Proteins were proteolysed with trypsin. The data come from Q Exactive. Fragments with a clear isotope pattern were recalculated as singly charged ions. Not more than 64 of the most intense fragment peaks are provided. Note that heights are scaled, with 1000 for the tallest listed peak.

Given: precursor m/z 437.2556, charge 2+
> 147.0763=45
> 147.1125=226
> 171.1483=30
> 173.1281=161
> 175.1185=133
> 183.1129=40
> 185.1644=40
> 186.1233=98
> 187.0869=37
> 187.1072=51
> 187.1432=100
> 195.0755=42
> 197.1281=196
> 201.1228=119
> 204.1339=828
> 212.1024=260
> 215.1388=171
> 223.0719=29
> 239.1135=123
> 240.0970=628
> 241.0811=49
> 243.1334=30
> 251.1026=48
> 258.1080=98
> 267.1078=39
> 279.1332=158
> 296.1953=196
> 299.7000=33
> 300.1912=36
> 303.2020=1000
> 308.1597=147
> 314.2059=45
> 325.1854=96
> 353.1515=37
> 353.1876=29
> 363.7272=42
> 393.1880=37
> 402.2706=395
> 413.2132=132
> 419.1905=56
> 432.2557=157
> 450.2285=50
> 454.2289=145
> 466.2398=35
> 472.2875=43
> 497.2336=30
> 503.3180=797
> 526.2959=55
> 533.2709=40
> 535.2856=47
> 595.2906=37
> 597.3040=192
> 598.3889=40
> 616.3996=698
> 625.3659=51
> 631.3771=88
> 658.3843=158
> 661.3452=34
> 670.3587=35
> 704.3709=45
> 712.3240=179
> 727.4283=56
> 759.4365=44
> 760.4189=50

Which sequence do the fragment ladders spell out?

The precursor sits at m/z 437.2556 with charge 2+, so the neutral mass is 872.497 Da.

From a start of water plus a proton (19.018), the y ions read from the C-terminal end:
y1 147.1125: +128.0947 = K
y2 204.1339: +57.0214 = G
y3 303.2020: +99.0681 = V
y4 402.2706: +99.0686 = V
y5 503.3180: +101.0474 = T
y6 616.3996: +113.0816 = L/I
The gap from the last y ion to the whole peptide (MH+) is 257.10, which corresponds to a gap that could be A + W, or E + Q

Together the steps give [257.10]LTVVGK, with each open stretch written as its mass. Read L as L or I.

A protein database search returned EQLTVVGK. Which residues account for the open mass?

257.10 Da is EQ, whose residues add up to 257.101.
Whole peptide: calculated 872.497 Da, measured 872.497.

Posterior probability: 0.99
Peak assignments: 147.1125 = y1+; 173.1281 = int TV-CO; 183.1129 = int TV-H2O; 186.1233 = y2-H2O+; 187.1072 = y2-NH3+; 187.1432 = int LT-CO; 197.1281 = int LT-H2O; 201.1228 = int TV; 204.1339 = y2+; 215.1388 = int LT; 240.0970 = b2-H2O+; 241.0811 = b2-NH3+; 258.1080 = b2+; 296.1953 = int LTV-H2O; 299.7000 = y6-H2O++; 300.1912 = y6-NH3++; 303.2020 = y3+; 314.2059 = int LTV; 363.7272 = y7-H2O++; 402.2706 = y4+; 454.2289 = b4-H2O+; 503.3180 = y5+; 598.3889 = y6-H2O+; 616.3996 = y6+; 727.4283 = y7-NH3+